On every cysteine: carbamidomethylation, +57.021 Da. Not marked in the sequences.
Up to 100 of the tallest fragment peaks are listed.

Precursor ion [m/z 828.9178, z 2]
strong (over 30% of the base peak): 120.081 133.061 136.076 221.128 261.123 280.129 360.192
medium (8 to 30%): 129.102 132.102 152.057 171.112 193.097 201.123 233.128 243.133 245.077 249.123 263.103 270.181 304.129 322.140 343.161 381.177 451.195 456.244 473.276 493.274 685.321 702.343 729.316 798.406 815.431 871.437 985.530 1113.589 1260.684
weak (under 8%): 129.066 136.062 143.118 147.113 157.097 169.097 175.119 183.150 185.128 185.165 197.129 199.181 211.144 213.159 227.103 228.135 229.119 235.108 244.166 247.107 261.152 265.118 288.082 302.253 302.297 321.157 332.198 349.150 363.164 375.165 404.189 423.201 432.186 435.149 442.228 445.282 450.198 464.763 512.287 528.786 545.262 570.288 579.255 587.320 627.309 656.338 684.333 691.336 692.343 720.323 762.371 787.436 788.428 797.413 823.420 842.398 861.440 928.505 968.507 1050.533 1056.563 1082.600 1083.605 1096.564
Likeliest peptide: PYVINDLLGAGYTFN
ID confidence: 0.99
PTMs: none
Elemental formula: C78H113N17O23
Precursor error: +0.9 ppm
Matched intensity: 69%
Bonds covered: 13 of 14
Measured neutral mass: 1655.821 Da
Peak labels:
y1	133.061
y2	280.129
y3	381.177
y7	729.316
y8	842.398
b2	261.123
b3	360.192
b4	473.276
b5	587.320
b6	702.343
b7	815.431
b8	928.505
b9	985.530
b10	1056.563
b11	1113.589
y2-NH3	263.103
y3-H2O	363.164
b5-NH3	570.288
b6-H2O	684.333
b6-NH3	685.321
b7-H2O	797.413
b7-NH3	798.406
b9-NH3	968.507
b11-NH3	1096.564
a2	233.128
a3	332.198
a4	445.282
a7	787.436
internal-GA	129.066
internal-LG-CO	143.118
internal-LG	171.112
internal-VI-CO	185.165
internal-DL-CO	201.123
internal-VI	213.159
internal-TF-CO	221.128
internal-IN	228.135
internal-DL	229.119
internal-YT-H2O	247.107
internal-TF	249.123
internal-YT	265.118
internal-GYT-H2O	304.129
internal-GYT	322.140
internal-IND	343.161
internal-GAGY	349.150
internal-VIND	442.228
internal-INDL	456.244
imm(F)	120.081
imm(Y)	136.076

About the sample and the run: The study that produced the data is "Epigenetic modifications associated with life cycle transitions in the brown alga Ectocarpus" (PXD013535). The analysed material came from Ectocarpus siliculosus. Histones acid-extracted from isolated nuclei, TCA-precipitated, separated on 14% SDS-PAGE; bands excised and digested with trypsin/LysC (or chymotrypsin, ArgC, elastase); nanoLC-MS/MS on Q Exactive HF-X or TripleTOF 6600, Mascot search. Sample details: strain: Ec32; material: histones from isolated nuclei; extract: acid-extracted histones, SDS-PAGE gel band, protease digest. The digest was prepared with trypsin. Fragmentation by HCD; spectra measured on Q Exactive HF-X.